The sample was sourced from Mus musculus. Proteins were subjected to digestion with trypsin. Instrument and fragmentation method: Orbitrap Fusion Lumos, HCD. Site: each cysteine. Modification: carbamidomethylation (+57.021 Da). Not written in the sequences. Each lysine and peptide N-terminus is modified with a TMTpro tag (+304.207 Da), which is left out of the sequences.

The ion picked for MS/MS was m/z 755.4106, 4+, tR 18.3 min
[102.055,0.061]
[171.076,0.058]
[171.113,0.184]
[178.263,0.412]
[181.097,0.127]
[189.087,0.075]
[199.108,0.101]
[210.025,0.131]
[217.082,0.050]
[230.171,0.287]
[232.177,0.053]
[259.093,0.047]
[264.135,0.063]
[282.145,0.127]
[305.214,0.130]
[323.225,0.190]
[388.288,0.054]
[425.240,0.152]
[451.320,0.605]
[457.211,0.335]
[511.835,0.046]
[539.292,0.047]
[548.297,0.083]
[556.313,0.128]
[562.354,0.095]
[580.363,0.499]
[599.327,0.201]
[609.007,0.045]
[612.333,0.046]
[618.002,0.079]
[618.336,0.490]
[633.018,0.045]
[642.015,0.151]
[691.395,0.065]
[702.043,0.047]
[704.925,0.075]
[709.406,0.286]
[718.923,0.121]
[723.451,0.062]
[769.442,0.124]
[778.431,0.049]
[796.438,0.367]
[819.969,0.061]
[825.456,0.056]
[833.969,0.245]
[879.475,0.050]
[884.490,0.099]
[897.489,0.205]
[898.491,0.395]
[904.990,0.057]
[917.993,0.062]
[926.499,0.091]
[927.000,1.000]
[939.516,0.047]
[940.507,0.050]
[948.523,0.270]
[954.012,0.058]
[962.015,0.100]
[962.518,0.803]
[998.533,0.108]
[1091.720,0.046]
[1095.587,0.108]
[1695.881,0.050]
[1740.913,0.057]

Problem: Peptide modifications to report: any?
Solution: Nope.

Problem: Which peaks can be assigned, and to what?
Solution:
451.320  y1 +K
580.363  y2 +E
709.406  y3 +E
796.438  y4 +S
897.489  y5 +T
998.533  y6 +T
1095.587  y7 +P
548.297  y7²⁺
612.333  y9²⁺ +GA
511.835  b3²⁺ +RKE
718.923  b7²⁺
769.442  b8²⁺ +T
833.969  b9²⁺ +E
556.313  b9³⁺
898.491  b10²⁺ +E
599.327  b10³⁺
927.000  b11²⁺ +G
618.336  b11³⁺
962.518  b12²⁺ +A
642.015  b12³⁺
562.354  y2-H2O
691.395  y3-H2O
778.431  y4-H2O
879.475  y5-H2O
539.292  y7-H2O²⁺
825.456  b9-NH3²⁺
917.993  b11-H2O²⁺
954.012  b12-NH3²⁺
171.076  int. ST-H2O
171.113  int. TP-CO
181.097  int. TP-H2O
189.087  int. ST
199.108  int. TP
217.082  int. ES
259.093  int. EE
102.055  imm. E
305.214  whole tag

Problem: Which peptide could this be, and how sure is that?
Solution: RKESTPETEEGAPTTSEEK, probability 99%